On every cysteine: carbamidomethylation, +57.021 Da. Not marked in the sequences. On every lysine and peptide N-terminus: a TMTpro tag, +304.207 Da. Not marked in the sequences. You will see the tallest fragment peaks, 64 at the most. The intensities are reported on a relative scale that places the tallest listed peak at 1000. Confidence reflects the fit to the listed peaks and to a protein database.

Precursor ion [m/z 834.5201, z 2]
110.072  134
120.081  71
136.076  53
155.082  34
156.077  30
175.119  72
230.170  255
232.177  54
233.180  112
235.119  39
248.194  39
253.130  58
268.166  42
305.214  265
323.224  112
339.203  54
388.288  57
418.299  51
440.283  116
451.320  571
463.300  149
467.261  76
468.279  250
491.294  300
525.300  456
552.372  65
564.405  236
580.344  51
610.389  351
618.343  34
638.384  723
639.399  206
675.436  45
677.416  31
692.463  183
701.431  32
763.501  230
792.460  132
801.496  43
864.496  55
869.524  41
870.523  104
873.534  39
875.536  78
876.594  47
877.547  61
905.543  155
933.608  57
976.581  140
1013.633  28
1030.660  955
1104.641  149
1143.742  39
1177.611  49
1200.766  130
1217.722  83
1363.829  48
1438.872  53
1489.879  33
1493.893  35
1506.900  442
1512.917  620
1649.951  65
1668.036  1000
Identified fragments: 136.08 imm. Y, 155.08 PG internal, 268.17 GLP internal, 305.21 intact tag, 339.20 PGLA internal, 440.28 a1, 451.32 y1, 467.26 PGLAQ internal, 468.28 b1, 525.30 b2, 564.41 y2, 580.34 PGLAQL internal, 610.39 a3, 638.38 b3, 675.44 y3-17, 692.46 y3, 763.50 y4, 792.46 b5, 877.55 a6, 905.54 b6, 933.61 y6, 976.58 b7, 1013.63 y7-17, 1030.66 y7, 1104.64 b8, 1143.74 y8, 1200.77 y9, 1217.72 b9, 1668.04 p
Proposed sequence: YGLPGLAQLK
Conf.: very high, 99%
Also possible: none close
Mods: only the fixed ones | Elemental formula: C66[13C]14H132N14[15N]4O19 | Calculated monoisotopic mass: 1667.0267 Da | Backbone bonds with an ion: 9 of 9 | Protein's organism: Homo sapiens | Order not shown by the fragments: none

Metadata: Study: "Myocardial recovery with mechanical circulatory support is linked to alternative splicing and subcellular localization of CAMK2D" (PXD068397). The sample originates from Homo sapiens. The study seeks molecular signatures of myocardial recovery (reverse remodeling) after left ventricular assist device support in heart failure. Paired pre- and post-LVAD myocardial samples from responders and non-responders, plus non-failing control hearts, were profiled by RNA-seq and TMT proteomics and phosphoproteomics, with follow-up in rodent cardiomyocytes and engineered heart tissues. The enzyme used for digestion was trypsin. Instrument | Q Exactive HF-X. Note that fragments of known charge are reported as if singly charged.